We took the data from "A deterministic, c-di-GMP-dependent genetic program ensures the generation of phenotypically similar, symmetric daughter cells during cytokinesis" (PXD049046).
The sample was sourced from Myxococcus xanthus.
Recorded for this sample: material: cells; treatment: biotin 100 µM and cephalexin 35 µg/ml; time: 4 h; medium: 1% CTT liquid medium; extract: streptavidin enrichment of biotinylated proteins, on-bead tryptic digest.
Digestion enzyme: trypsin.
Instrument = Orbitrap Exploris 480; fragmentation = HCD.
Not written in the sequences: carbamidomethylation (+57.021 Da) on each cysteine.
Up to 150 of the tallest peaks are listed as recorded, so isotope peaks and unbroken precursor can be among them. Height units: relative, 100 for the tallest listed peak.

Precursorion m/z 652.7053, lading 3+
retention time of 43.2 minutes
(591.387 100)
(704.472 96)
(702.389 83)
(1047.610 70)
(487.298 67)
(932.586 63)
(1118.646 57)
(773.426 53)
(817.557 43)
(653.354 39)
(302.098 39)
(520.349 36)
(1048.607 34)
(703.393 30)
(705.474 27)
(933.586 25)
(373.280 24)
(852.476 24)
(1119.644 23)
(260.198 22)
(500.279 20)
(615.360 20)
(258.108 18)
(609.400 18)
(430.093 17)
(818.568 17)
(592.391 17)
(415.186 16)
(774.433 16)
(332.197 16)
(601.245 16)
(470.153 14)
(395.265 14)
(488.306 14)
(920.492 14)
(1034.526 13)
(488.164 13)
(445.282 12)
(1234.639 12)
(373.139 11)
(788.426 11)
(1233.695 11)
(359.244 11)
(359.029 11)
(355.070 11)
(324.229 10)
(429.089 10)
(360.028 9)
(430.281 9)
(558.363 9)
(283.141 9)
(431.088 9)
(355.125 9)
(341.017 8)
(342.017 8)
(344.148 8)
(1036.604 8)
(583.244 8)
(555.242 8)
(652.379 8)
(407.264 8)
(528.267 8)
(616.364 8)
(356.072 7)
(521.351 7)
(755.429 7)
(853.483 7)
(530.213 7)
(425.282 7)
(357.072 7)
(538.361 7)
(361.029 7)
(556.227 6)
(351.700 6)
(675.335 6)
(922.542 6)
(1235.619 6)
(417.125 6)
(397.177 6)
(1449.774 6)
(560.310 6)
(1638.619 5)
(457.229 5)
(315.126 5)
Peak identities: y(3) at 359.244, y(4) at 430.281, y(5) at 487.298, y(6) at 615.360, y(7) at 702.389, y(7)²⁺ at 351.700, y(8) at 773.426, y(9) at 920.492, y(10) at 1034.526, y(12) at 1234.639, b(4) at 395.265, b(6) at 609.400, b(9) at 922.542, b(10) at 1036.604, y(8)-H2O at 755.429, b(6)-H2O at 591.387, b(7)-H2O at 704.472, internal PLI at 324.229, internal PLITI at 538.361, b(6)-H2O isotope at 592.391, y(6) isotope at 616.364, y(7) isotope at 703.393, b(7)-H2O isotope at 705.474, y(8) isotope at 774.433
Peptide matches:
1) IAPLITIAENFASQGAALR, probability 90%
Elemental formula: C88H146N24O26
Calculated monoisotopic mass: 1955.0840 Da
Mass error: +5.1 ppm
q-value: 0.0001
Order not shown by the fragments: I1-L4, I5-T6, A8-E9, A17-R19
Probable co-eluting peptide: ADADDLIAFLLK (2+), giving b(3) at 258.108, y(2) at 260.198, y(3) at 373.280, b(5) at 488.164, y(4) at 520.349, b(6) at 601.245, y(7) at 817.557, y(8) at 932.586, y(9) at 1047.610, y(10) at 1118.646